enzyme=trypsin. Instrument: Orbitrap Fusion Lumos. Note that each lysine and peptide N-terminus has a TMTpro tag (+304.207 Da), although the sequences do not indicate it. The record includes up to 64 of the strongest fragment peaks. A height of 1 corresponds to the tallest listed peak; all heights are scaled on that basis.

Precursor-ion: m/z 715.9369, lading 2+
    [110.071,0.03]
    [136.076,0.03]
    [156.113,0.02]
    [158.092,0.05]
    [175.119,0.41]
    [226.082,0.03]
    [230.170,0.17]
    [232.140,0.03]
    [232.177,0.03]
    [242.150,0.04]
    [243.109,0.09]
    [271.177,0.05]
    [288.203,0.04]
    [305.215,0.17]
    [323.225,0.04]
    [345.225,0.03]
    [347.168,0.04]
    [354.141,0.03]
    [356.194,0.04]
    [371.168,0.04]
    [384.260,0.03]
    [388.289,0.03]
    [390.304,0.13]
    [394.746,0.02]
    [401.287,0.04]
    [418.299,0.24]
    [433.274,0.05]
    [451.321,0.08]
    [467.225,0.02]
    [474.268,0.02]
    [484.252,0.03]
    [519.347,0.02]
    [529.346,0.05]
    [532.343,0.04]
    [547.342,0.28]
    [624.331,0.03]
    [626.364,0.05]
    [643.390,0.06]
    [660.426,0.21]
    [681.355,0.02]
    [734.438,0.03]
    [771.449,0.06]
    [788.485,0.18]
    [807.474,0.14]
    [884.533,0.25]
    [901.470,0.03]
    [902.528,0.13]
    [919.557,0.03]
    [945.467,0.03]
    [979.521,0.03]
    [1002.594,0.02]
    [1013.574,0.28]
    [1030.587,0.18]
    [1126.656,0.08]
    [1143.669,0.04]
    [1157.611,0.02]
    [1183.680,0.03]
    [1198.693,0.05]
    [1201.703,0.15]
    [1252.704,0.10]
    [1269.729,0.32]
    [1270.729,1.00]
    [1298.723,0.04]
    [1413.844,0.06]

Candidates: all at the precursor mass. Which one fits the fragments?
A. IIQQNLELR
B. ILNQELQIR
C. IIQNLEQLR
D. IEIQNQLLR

Option D: IEIQNQLLR.

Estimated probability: 99%
Labelled peaks:
- 158.09: y1-NH3
- 175.12: y1
- 242.15: int IQ
- 243.11: int QN
- 271.18: y2-NH3
- 288.20: y2
- 305.22: whole tag
- 356.19: int IQN
- 371.17: int QNQ
- 384.26: y3-NH3
- 390.30: a1
- 401.29: y3
- 418.30: b1
- 484.25: int IQNQ
- 519.35: a2
- 529.35: y4
- 547.34: b2
- 626.36: y5-NH3
- 643.39: y5
- 660.43: b3
- 771.45: y6
- 788.49: b4
- 884.53: y7
- 902.53: b5
- 1002.59: a6
- 1013.57: y8
- 1030.59: b6
- 1143.67: b7